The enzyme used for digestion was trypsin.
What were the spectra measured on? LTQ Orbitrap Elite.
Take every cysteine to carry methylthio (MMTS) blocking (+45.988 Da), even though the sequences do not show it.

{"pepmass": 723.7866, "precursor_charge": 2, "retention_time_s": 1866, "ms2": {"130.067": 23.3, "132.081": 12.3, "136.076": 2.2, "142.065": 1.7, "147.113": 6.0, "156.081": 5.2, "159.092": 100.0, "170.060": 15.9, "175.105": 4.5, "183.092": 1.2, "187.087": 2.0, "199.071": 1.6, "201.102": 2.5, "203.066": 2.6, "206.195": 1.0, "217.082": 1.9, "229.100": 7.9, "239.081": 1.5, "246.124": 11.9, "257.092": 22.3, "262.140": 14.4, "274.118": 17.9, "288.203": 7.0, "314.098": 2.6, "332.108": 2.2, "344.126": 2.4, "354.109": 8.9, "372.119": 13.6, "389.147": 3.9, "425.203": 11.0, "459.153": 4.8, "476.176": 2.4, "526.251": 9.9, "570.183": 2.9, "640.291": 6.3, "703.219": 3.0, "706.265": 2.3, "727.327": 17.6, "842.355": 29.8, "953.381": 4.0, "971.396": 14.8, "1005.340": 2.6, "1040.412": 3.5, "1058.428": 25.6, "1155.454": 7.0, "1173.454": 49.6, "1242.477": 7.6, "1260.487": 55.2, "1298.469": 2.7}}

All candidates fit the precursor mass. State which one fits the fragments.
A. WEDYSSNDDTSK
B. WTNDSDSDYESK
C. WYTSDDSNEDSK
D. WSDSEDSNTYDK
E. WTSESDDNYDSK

Answer D: WSDSEDSNTYDK. b and y ions matched in the spectrum: 2 for A, 3 for B, 2 for C, 14 for D and 3 for E.

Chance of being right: 99%
Labelled peaks: immonium Y (136.08); y1 (147.11); immonium W (159.09); internal SE-H2O (199.07); internal SD (203.07); internal SE (217.08); a2 (246.12); y2 (262.14); b2 (274.12); internal DSE-H2O (314.10); internal DSE (332.11); b3 (389.15); y3 (425.20); b4 (476.18); y4 (526.25); y5 (640.29); y6 (727.33); y7 (842.36); y8-H2O (953.38); y8 (971.40); b9-NH3 (1005.34); y9-H2O (1040.41); y9 (1058.43); y10-H2O (1155.45); y10 (1173.45); y11-H2O (1242.48); y11 (1260.49)